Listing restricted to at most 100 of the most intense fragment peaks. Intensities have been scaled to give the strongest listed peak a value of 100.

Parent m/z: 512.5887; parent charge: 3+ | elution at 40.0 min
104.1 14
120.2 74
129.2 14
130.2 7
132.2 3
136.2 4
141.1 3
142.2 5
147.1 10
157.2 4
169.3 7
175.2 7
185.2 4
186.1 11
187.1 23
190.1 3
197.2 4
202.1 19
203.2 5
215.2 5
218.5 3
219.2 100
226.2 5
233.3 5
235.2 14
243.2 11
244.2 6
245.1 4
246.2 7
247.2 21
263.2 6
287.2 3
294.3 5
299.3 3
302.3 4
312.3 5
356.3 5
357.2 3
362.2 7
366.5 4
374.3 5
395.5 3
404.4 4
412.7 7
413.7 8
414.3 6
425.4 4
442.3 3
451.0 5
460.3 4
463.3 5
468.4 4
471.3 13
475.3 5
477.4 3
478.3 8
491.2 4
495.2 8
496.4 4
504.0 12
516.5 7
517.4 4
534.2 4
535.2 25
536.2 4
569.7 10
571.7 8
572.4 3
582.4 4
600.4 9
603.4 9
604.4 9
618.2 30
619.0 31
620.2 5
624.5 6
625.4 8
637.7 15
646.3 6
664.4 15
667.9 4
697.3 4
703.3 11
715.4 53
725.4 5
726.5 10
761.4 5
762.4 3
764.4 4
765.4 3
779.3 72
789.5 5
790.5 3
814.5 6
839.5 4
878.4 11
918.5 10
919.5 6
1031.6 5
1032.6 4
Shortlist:
  MMNQIEADKAGTVK: 0.99
Elemental formula: C63H110N18O22S2; Error: -2.7 ppm; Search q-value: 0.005; Precursor neutral mass: 1534.744 Da; Residues the ladder does not order: N3-Q4, A7-D8, G11-T12
What each peak is: [(618.2, "b5"), (637.7, "y12++"), (235.2, "a2"), (104.1, "immonium M"), (129.2, "y1-H2O"), (703.3, "y13++"), (918.5, "y9"), (147.1, "y1"), (603.4, "y6"), (600.4, "b5-H2O"), (246.2, "y2"), (263.2, "b2"), (919.5, "y9 M+1"), (789.5, "y8"), (1031.6, "y10"), (475.3, "y5"), (404.4, "y4"), (1032.6, "y10 M+1"), (790.5, "y8 M+1")]

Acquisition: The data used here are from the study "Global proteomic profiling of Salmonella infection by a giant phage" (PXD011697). Proteins were proteolysed with trypsin. The mass spectrometer used for acquisition was Orbitrap Fusion Lumos. Fragments were measured at unit resolution, so match them within 0.5 m/z.